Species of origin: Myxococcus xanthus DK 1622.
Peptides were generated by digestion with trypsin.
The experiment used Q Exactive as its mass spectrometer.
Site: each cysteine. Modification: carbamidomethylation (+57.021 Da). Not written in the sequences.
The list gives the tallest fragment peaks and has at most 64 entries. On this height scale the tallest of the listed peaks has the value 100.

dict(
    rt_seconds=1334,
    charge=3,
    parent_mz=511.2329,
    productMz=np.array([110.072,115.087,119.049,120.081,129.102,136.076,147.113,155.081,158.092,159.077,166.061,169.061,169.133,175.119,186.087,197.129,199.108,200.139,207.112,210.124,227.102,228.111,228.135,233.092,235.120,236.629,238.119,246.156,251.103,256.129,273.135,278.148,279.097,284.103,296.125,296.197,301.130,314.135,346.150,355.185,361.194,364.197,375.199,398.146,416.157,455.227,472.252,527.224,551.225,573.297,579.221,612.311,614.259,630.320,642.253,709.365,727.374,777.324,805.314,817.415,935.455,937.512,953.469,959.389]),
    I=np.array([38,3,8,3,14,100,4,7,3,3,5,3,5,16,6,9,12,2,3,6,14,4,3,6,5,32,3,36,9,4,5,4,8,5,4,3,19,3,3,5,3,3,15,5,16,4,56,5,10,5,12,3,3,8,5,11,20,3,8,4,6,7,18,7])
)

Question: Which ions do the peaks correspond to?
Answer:
175.119 y1
246.156 y2
375.199 y3
472.252 y4
236.629 y4²⁺
573.297 y5
630.320 y6
727.374 y7
953.469 y9
279.097 b2
579.221 b4
805.314 b6
959.389 b8
158.092 y1-NH3
455.227 y4-NH3
278.148 y5-H2O²⁺
612.311 y6-H2O
709.365 y7-H2O
355.185 y7-H2O²⁺
935.455 y9-H2O
251.103 a2
551.225 a4
777.324 a6
155.081 internal-PG
159.077 internal-GT
199.108 internal-TP
227.102 internal-PE
235.120 internal-HP
238.119 internal-PGT-H2O
256.129 internal-PGT
273.135 internal-YH-CO
301.130 internal-YH
416.157 internal-DYH
527.224 internal-YHPE
110.072 Imm-H
136.076 Imm-Y

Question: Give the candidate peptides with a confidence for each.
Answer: YDYHPEPGTPEAR, very likely, 95%